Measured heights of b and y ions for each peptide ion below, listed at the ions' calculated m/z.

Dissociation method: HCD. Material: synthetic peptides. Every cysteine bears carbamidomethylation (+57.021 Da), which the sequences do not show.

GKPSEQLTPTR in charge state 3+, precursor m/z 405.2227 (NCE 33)
• mz:175.12 ab:0.26 "y1"
• mz:186.12 ab:0.21 "b2"
• mz:187.11 ab:0.12 "y3²⁺"
• mz:237.64 ab:0.03 "y4²⁺"
• mz:276.17 ab:0.09 "y2"
• mz:373.22 ab:1.00 "y3"
• mz:474.27 ab:0.36 "y4"
• mz:499.25 ab:0.04 "b5"
• mz:514.77 ab:0.01 "y9²⁺"
• mz:587.35 ab:0.15 "y5"
• mz:627.31 ab:0.10 "b6"
• mz:715.41 ab:0.02 "y6"
• mz:740.39 ab:0.04 "b7"
• mz:844.45 ab:0.01 "y7"
• mz:931.48 ab:0.03 "y8"

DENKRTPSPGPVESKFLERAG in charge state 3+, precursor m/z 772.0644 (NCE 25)
• mz:245.08 ab:0.08 "b2"
• mz:303.18 ab:0.13 "y3"
• mz:410.74 ab:0.08 "y7²⁺"
• mz:432.22 ab:0.11 "y4"
• mz:454.25 ab:0.21 "y8²⁺"
• mz:464.73 ab:0.18 "b8²⁺"
• mz:513.25 ab:0.11 "b9²⁺"
• mz:541.76 ab:0.18 "b10²⁺"
• mz:545.30 ab:0.21 "y5"
• mz:590.29 ab:0.08 "b11²⁺"
• mz:616.84 ab:0.47 "y11²⁺"
• mz:639.83 ab:0.45 "b12²⁺"
• mz:692.37 ab:0.66 "y6"
• mz:693.87 ab:1.00 "y13²⁺"
• mz:704.35 ab:0.55 "b13²⁺"
• mz:737.39 ab:0.13 "y14²⁺"
• mz:747.86 ab:0.18 "b14²⁺"
• mz:785.91 ab:0.13 "y15²⁺"
• mz:811.91 ab:0.79 "b15²⁺"
• mz:820.47 ab:0.18 "y7"
• mz:836.44 ab:0.13 "y16²⁺"
• mz:885.44 ab:0.11 "b16²⁺"
• mz:907.50 ab:0.39 "y8"
• mz:914.49 ab:0.11 "y17²⁺"
• mz:928.45 ab:0.29 "b8"
• mz:941.99 ab:0.13 "b17²⁺"
• mz:1006.51 ab:0.08 "b18²⁺"
• mz:1035.56 ab:0.11 "y19²⁺"
• mz:1036.54 ab:0.32 "y9"
• mz:1082.52 ab:0.13 "b10"
• mz:1232.66 ab:0.08 "y11"

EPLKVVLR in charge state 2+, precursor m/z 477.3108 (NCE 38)
• mz:175.12 ab:1.00 "y1"
• mz:227.10 ab:0.47 "b2"
• mz:288.20 ab:0.25 "y2"
• mz:307.72 ab:0.07 "y5²⁺"
• mz:340.19 ab:0.55 "b3"
• mz:387.27 ab:0.43 "y3"
• mz:412.79 ab:0.06 "y7²⁺"
• mz:486.34 ab:0.72 "y4"
• mz:567.35 ab:0.06 "b5"
• mz:614.43 ab:0.42 "y5"
• mz:727.52 ab:0.26 "y6"

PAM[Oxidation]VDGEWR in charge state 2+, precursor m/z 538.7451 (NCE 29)
• mz:169.10 ab:0.80 "b2"
• mz:175.12 ab:0.14 "y1"
• mz:316.13 ab:0.69 "b3"
• mz:361.20 ab:0.61 "y2"
• mz:415.20 ab:0.15 "b4"
• mz:454.70 ab:0.19 "y7²⁺"
• mz:490.22 ab:0.14 "y8²⁺"
• mz:530.23 ab:0.23 "b5"
• mz:547.26 ab:0.65 "y4"
• mz:662.29 ab:0.87 "y5"
• mz:716.29 ab:0.11 "b7"
• mz:761.36 ab:1.00 "y6"
• mz:908.39 ab:0.82 "y7"
• mz:979.43 ab:0.67 "y8"

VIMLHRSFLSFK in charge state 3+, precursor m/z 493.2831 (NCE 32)
• mz:147.11 ab:0.19 "y1"
• mz:213.16 ab:0.17 "b2"
• mz:294.18 ab:0.13 "y2"
• mz:344.20 ab:0.02 "b3"
• mz:381.21 ab:0.12 "y3"
• mz:442.75 ab:0.03 "y7²⁺"
• mz:494.30 ab:0.03 "y4"
• mz:511.28 ab:0.20 "y8²⁺"
• mz:567.82 ab:0.26 "y9²⁺"
• mz:633.34 ab:1.00 "y10²⁺"
• mz:641.37 ab:0.03 "y5"
• mz:689.89 ab:0.31 "y11²⁺"
• mz:728.40 ab:0.04 "y6"
• mz:884.50 ab:0.03 "y7"
• mz:1021.56 ab:0.04 "y8"
• mz:1134.64 ab:0.02 "y9"

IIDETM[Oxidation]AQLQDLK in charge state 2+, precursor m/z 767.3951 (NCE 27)
• mz:147.11 ab:0.17 "y1"
• mz:227.18 ab:0.57 "b2"
• mz:260.20 ab:0.24 "y2"
• mz:342.20 ab:0.32 "b3"
• mz:375.22 ab:0.31 "y3"
• mz:471.24 ab:0.12 "b4"
• mz:481.75 ab:0.01 "y8²⁺"
• mz:503.28 ab:0.30 "y4"
• mz:532.28 ab:0.13 "y9²⁺"
• mz:572.29 ab:0.07 "b5"
• mz:596.80 ab:0.02 "y10²⁺"
• mz:616.37 ab:0.37 "y5"
• mz:654.31 ab:0.09 "y11²⁺"
• mz:710.85 ab:0.13 "y12²⁺"
• mz:719.33 ab:0.05 "b6"
• mz:744.43 ab:0.24 "y6"
• mz:790.37 ab:0.06 "b7"
• mz:815.46 ab:0.44 "y7"
• mz:918.42 ab:0.10 "b8"
• mz:962.50 ab:0.32 "y8"
• mz:1031.51 ab:0.06 "b9"
• mz:1063.55 ab:0.40 "y9"
• mz:1159.57 ab:0.03 "b10"
• mz:1192.59 ab:0.19 "y10"
• mz:1274.59 ab:0.04 "b11"
• mz:1307.61 ab:1.00 "y11"
• mz:1420.70 ab:0.06 "y12"

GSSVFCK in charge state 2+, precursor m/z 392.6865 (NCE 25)
• mz:145.06 ab:0.18 "b2"
• mz:147.11 ab:0.08 "y1"
• mz:232.09 ab:0.02 "b3"
• mz:277.14 ab:0.01 "y4²⁺"
• mz:307.14 ab:0.22 "y2"
• mz:320.66 ab:0.03 "y5²⁺"
• mz:364.18 ab:0.02 "y6²⁺"
• mz:454.21 ab:1.00 "y3"
• mz:553.28 ab:0.29 "y4"
• mz:640.31 ab:0.53 "y5"

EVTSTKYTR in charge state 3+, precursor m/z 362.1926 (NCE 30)
• mz:175.12 ab:0.12 "y1"
• mz:276.17 ab:0.21 "y2"
• mz:284.17 ab:0.19 "y4²⁺"
• mz:334.69 ab:0.34 "y5²⁺"
• mz:378.21 ab:0.81 "y6²⁺"
• mz:428.73 ab:0.76 "y7²⁺"
• mz:439.23 ab:1.00 "y3"
• mz:478.26 ab:0.05 "y8²⁺"
• mz:567.32 ab:0.50 "y4"
• mz:668.37 ab:0.37 "y5"
• mz:755.40 ab:0.15 "y6"
• mz:856.45 ab:0.02 "y7"

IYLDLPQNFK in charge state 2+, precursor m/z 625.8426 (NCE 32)
• mz:147.11 ab:0.03 "y1"
• mz:277.15 ab:0.59 "b2"
• mz:294.18 ab:0.03 "y2"
• mz:373.71 ab:0.02 "y6²⁺"
• mz:390.24 ab:0.03 "b3"
• mz:408.22 ab:0.15 "y3"
• mz:505.27 ab:0.11 "b4"
• mz:536.28 ab:0.04 "y4"
• mz:633.34 ab:1.00 "y5"
• mz:746.42 ab:0.35 "y6"
• mz:861.45 ab:0.40 "y7"
• mz:957.50 ab:0.03 "b8"
• mz:974.53 ab:0.61 "y8"
• mz:1137.59 ab:0.13 "y9"

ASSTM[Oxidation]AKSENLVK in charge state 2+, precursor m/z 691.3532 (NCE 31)
• mz:147.11 ab:1.00 "y1"
• mz:159.08 ab:0.19 "b2"
• mz:246.11 ab:0.06 "b3"
• mz:246.18 ab:0.69 "y2"
• mz:347.16 ab:0.04 "b4"
• mz:359.27 ab:0.09 "y3"
• mz:473.31 ab:0.15 "y4"
• mz:494.19 ab:0.16 "b5"
• mz:512.22 ab:0.46 "b10²⁺"
• mz:518.28 ab:0.22 "y9²⁺"
• mz:565.23 ab:0.13 "b6"
• mz:568.80 ab:0.44 "y10²⁺"
• mz:602.35 ab:0.11 "y5"
• mz:612.32 ab:0.71 "y11²⁺"
• mz:655.83 ab:0.37 "y12²⁺"
• mz:689.38 ab:0.67 "y6"
• mz:693.32 ab:0.12 "b7"
• mz:817.48 ab:0.41 "y7"
• mz:888.51 ab:0.62 "y8"
• mz:909.40 ab:0.13 "b9"
• mz:1023.44 ab:0.51 "b10"
• mz:1035.55 ab:0.22 "y9"
• mz:1136.53 ab:0.49 "b11"
• mz:1223.63 ab:0.15 "y11"
• mz:1235.59 ab:0.24 "b12"